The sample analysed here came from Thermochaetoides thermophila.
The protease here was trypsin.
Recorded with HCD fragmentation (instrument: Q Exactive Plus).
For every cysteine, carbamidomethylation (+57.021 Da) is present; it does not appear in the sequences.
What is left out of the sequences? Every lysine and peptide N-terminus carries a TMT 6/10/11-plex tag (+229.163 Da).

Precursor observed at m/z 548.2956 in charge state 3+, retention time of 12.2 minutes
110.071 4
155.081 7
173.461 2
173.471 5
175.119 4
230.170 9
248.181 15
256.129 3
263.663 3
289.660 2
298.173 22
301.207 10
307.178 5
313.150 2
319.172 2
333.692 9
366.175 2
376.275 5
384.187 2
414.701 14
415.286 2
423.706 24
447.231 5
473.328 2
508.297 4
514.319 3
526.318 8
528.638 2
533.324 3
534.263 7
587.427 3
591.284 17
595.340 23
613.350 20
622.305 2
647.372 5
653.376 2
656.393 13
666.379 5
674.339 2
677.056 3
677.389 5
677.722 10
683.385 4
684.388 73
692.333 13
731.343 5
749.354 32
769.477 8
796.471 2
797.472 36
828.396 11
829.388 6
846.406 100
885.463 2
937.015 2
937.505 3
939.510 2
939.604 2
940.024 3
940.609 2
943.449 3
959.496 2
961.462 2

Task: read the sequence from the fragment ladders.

A precursor at m/z 548.2956 with charge 3+ means a neutral mass of 1641.865 Da.

y ions, from the C-terminus, starting at water plus a proton (19.018):
y1 175.119: +156.101 = R
y3 319.172: +144.053 = maybe G + S; order not shown
y ion 447.231: +128.059 = maybe Q, or A + G; order not shown
y ion 534.263: +87.032 = S
y ion 591.284: +57.021 = G
y ion 692.333: +101.049 = T
y ion 749.354: +57.021 = G
y ion 846.406: +97.052 = P
y ion 959.496: +113.090 = L/I
Spacing between the final y ion and MH+: 683.38 = residues left unassigned

Starting from a proton (1.007), the b series reads from the N-terminus:
b1 301.207: +300.200 = A with the terminal +229.16
b3 526.318: +225.111 = maybe P + Q; order not shown
b4 613.350: +87.032 = S
b5 684.388: +71.038 = A
b6 797.472: +113.084 = L/I

Partial sequence: A<gap 225.111>SALPGTGS<gap 128.059><gap 144.053>R. Mass does not tell L from I, so L stands for either.

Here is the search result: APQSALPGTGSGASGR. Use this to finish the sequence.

225.111 = PQ (calculated 225.111)
128.059 = GA (calculated 128.059)
144.053 = SG (calculated 144.053)
Calculated mass 1641.864 Da; observed 1641.865 Da.

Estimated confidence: 0.99
Ion assignments: {"155.081": "internal-PG", "175.119": "y1", "230.170": "cleaved tag", "256.129": "internal-PGT", "301.207": "b1", "313.150": "internal-PQS", "319.172": "y3", "366.175": "y9-H2O++", "384.187": "internal-PQSA", "414.701": "y10-H2O++", "423.706": "y10++", "447.231": "y5", "526.318": "b3", "534.263": "y6", "591.284": "y7", "595.340": "b4-H2O", "613.350": "b4", "656.393": "a5", "666.379": "b5-H2O", "684.388": "b5", "692.333": "y8", "731.343": "y9-H2O", "749.354": "y9", "769.477": "a6", "797.472": "b6", "828.396": "y10-H2O", "846.406": "y10", "959.496": "y11"}